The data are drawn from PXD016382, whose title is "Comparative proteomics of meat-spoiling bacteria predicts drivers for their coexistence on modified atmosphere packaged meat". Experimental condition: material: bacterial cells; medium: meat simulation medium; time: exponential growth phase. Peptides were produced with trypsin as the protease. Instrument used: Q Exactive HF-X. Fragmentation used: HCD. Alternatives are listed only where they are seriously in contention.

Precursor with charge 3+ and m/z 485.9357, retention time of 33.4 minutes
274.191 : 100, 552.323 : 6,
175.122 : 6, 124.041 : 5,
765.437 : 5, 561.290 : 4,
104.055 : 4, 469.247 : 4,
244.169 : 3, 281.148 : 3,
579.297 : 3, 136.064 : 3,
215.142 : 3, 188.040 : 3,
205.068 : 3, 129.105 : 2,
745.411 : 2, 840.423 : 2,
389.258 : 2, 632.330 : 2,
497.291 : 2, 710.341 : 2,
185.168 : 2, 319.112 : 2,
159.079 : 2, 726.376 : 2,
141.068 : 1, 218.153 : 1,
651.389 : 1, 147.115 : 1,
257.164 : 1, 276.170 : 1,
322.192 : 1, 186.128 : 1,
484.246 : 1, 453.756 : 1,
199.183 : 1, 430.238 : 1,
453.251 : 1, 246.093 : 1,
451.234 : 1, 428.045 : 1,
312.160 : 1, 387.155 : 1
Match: no reliable match
Neutral mass: 1454.785 Da